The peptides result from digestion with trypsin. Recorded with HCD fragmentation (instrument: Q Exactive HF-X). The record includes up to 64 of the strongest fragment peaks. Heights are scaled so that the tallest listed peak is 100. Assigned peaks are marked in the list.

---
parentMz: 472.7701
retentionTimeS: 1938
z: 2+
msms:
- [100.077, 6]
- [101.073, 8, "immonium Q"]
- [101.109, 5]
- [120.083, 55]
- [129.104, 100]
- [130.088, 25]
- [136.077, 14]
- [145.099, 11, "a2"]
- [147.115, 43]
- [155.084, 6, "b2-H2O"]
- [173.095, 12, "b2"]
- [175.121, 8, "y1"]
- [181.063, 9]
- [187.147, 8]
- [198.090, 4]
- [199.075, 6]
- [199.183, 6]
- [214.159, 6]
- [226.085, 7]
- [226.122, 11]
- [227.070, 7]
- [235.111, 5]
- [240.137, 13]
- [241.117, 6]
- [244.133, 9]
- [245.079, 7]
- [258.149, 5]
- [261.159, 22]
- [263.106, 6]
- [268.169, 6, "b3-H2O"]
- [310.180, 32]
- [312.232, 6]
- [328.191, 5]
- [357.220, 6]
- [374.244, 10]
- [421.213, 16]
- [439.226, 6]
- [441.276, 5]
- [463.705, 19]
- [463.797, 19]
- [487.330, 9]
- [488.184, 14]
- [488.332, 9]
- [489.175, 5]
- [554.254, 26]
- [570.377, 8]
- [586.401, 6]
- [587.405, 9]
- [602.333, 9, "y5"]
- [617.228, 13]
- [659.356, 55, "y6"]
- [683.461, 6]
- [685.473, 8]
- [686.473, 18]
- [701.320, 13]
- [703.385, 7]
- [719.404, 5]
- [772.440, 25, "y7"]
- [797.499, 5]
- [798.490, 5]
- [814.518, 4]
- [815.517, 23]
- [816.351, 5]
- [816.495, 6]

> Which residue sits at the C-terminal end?
Arginine, i.e. R.

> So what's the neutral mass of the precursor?
Neutral mass: 943.526 Da; formula: (m/z − 1.00728) × 2.

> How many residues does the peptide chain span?
Length: 9 residues.

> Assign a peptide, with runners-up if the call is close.
  ATLGEGIQR - very high, 98%
Looks chimeric with: KEVVLLNK, charge 2, m/z 471.81; its peaks: y1 147.115, b2 258.149, y2 261.159, b3 357.220, y3 374.244, y4 487.330, y5 586.401, y6 685.473, y7 814.518